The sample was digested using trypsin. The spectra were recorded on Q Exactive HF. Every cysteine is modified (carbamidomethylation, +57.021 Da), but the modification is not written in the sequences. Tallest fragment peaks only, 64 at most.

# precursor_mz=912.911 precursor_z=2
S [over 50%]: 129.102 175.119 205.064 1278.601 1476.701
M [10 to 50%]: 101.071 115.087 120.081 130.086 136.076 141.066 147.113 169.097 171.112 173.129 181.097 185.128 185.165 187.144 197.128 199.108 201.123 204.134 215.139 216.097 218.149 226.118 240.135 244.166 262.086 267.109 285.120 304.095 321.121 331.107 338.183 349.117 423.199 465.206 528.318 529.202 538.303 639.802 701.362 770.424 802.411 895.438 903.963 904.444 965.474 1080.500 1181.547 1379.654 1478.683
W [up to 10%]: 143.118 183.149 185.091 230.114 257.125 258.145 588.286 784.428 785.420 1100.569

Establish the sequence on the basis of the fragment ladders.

A neutral mass of 1823.807 Da follows from the precursor at m/z 912.911 with charge 2+.

y ions, from the C-terminus, starting at water plus a proton (19.018):
y1 175.119: +156.101 = R
y2 338.183: +163.064 = Y
y4 538.303: +200.120 = a gap, perhaps L/I + S, or T + V
y5 701.362: +163.059 = Y
y6 802.411: +101.049 = T
y7 965.474: +163.063 = Y
y8 1080.500: +115.026 = D
y9 1181.547: +101.047 = T
y10 1278.601: +97.054 = P
y11 1379.654: +101.053 = T
y12 1476.701: +97.047 = P
Whole peptide (MH+) minus the last y ion: 348.11 = residues not identified by this step

From a start of one proton (1.007), the b ions read from the N-terminal end:
b2 205.064: +204.057 = a gap, perhaps G + M(+15.99)
b3 262.086: +57.022 = G
b4 349.117: +87.031 = S

Together the steps give [204.057 Da]GSPTPTDYTY[200.120 Da]YR, with each open stretch written as its mass.

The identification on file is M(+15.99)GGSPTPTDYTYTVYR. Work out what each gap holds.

- M(+15.99)G: calculated 204.057, observed 204.057
- TV: calculated 200.116, observed 200.120
Peptide mass: 1823.804 Da (calculated).

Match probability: 0.99
Marked peaks: 136.076 is immonium Y, 141.066 is b2-CH4SO+, 171.112 is PT-CO internal, 173.129 is TV-CO internal, 175.119 is y1+, 181.097 is PT-H2O internal, 185.091 is SP internal, 199.108 is PT internal, 201.123 is TV internal, 205.064 is b2+, 262.086 is b3+, 285.120 is b4-CH4SO+, 321.121 is a4+, 331.107 is b4-H2O+, 338.183 is y2+, 349.117 is b4+, 529.202 is b6-H2O+, 538.303 is y4+, 639.802 is y10++, 701.362 is y5+, 802.411 is y6+, 965.474 is y7+, 1080.500 is y8+, 1181.547 is y9+, 1278.601 is y10+, 1379.654 is y11+, 1476.701 is y12+